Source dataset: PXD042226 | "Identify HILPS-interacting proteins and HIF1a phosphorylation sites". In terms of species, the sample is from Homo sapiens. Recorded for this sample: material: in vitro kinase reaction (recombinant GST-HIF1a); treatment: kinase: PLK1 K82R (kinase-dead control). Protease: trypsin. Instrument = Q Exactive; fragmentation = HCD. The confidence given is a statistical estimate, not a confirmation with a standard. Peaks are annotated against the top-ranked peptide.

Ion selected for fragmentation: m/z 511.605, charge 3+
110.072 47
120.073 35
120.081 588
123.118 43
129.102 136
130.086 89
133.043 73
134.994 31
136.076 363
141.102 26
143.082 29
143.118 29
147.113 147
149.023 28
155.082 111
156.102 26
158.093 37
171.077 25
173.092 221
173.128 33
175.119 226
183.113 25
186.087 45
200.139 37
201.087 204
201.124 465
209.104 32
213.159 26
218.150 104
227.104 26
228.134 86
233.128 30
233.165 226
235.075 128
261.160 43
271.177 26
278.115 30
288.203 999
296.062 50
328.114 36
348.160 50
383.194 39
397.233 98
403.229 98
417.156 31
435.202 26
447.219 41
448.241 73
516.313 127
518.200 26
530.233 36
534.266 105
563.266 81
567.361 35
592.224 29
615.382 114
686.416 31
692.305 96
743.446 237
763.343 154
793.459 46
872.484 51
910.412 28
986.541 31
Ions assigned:
175.119  y1
288.203  y2
403.229  y3
516.313  y4
615.382  y5
686.416  y6
743.446  y7
872.484  y8
201.087  b2
158.093  y1-NH3
271.177  y2-NH3
383.194  b4-H2O
530.233  b5-H2O
173.092  a2
228.134  internal-GAV
348.160  internal-ISM[Oxidation]
Proposed sequence: AEISM[Oxidation]LEGAVLDIR
Confidence: very strong
Calculated monoisotopic mass: 1531.7916 Da
Bond coverage: 9 of 13
Protein match: Glutathione S-transferase class-mu 26 kDa isozyme (P08515)
Taxon: Schistosoma japonicum
Neutral mass: 1531.793 Da
Order taken from the database: A1-E2, I3-L6